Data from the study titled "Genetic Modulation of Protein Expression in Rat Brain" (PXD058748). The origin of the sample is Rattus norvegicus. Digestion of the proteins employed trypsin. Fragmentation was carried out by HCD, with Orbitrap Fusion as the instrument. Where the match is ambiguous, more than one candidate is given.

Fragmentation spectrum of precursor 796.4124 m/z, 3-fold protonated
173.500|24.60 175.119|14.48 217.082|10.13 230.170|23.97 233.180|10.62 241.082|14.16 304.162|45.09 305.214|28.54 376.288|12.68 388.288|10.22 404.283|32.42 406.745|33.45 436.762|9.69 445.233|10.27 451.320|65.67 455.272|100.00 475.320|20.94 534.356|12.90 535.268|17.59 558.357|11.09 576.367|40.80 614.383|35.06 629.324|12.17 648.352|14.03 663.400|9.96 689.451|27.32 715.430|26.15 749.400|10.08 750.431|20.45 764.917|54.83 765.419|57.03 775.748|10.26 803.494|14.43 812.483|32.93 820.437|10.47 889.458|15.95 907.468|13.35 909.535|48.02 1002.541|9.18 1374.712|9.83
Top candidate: (+304.21)-DDITASLVTTDHSEM(+15.99)K(+304.21)
Estimated confidence: 90%
Modifications: a TMTpro tag on the N-terminus, oxidation on M15 and a TMTpro tag on K16
Mass error: -1.2 ppm
Intensity explained: 23%
Observed mass: 2386.215 Da
Ion assignments: 451.320 y1, 535.268 b2, 648.352 b3, 749.400 b4, 820.437 b5, 907.468 b6, 534.356 y2-CH4SO, 663.400 y3-CH4SO, 750.431 y4-CH4SO, 889.458 b6-H2O, 1002.541 b7-H2O, 305.214 whole tag